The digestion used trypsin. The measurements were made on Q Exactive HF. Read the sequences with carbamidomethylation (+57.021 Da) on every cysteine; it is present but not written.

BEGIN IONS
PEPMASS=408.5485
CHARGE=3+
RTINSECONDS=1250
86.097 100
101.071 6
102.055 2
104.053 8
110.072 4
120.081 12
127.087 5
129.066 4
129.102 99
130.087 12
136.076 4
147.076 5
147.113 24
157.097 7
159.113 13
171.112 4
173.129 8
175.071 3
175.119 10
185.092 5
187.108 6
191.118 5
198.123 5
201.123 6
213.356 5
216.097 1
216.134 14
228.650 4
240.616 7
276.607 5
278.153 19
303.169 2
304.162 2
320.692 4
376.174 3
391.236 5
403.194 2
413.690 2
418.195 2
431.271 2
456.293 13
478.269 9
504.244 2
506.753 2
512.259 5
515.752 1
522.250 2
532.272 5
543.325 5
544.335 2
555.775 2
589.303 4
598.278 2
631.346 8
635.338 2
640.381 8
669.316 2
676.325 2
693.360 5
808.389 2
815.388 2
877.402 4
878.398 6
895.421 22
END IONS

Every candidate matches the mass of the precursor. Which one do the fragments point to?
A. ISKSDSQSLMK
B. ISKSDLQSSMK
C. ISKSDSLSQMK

Candidate A: ISKSDSQSLMK. Number of matched b and y ions: 10 for A, 8 for B and 8 for C.

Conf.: 0.99
Peak labels: 147.11: y1 | 278.15: y2 | 391.24: y3 | 478.27: y4 | 693.36: y6 | 808.39: y7 | 895.42: y8 | 512.26: y9 2+ | 555.78: y10 2+ | 201.12: b2 | 129.10: y1-H2O | 130.09: y1-NH3 | 589.30: y5-NH3 | 877.40: y8-H2O | 878.40: y8-NH3 | 815.39: b8-H2O | 173.13: a2 | 198.12: int(SK-H2O) | 216.10: int(SQ) | 216.13: int(SK) | 418.20: int(SKSD) | 86.10: immonium L/I | 101.07: immonium Q | 104.05: immonium M